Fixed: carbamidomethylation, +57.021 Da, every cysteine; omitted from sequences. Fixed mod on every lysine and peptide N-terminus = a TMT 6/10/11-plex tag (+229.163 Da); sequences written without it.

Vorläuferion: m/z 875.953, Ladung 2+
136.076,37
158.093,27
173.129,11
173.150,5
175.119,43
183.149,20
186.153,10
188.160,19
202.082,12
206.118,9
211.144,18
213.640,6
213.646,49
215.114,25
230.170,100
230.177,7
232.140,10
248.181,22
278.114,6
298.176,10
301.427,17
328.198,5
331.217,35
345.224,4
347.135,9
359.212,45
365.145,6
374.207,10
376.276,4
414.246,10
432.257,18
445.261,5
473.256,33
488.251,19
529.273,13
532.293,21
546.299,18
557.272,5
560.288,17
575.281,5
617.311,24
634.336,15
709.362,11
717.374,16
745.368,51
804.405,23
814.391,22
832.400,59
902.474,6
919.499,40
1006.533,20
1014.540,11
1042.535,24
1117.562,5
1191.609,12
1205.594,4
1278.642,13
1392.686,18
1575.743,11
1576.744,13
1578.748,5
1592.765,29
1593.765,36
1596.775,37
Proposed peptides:
1. ENSGQSPLYNSLGR (confident, 99%)
Modified residues: only the fixed ones
Calculated mass: 1749.8849 Da
Backbone bonds with an ion: 12 of 13
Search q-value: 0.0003
From protein: Pleckstrin homology domain containing, family G (with RhoGef domain) member 1 (Plekhg1, A0A5F8MPP0)
Measured neutral mass: 1749.891 Da
Fragment matches: 230.170 (cleaved tag), 832.400 (b6), 745.368 (b5), 359.212 (b1), 175.119 (y1), 919.499 (y8), 136.076 (immonium Y), 331.217 (a1), 473.256 (b2), 158.093 (y1-NH3), 215.114 (y2-NH3), 617.311 (b4), 1042.535 (b8), 804.405 (a6), 814.391 (b6-H2O), 532.293 (a3), 1006.533 (y9), 183.149 (int PL-CO), 488.251 (int PLYN), 1392.686 (y13), 432.257 (y4), 546.299 (y5), 211.144 (int PL), 560.288 (b3), 717.374 (a5), 1278.642 (y12), 529.273 (y5-NH3), 202.082 (int NS), 1191.609 (y11), 709.362 (y6), 1014.540 (a8), 232.140 (y2), 298.176 (int SPL), 414.246 (y4-H2O), 374.207 (int PLY), 347.135 (int YNS-H2O), 365.145 (int YNS), 902.474 (y8-NH3), 278.114 (int YN), 575.281 (int PLYNS), 1117.562 (y10-NH3), 328.198 (y3-NH3), 445.261 (a2), 345.224 (y3), 1205.594 (b9)

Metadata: The material is from Mus musculus. Recorded for this sample: run type: fraction series; material: hippocampus; time: 12 months of age; extract: RIPA-insoluble fraction (8 M urea, 2% SDS); tmt mix: wild type and N40K transgenic; fraction: 34. Digestion of the proteins employed trypsin. For these measurements the instrument was Q Exactive HF and fragmentation was done by HCD.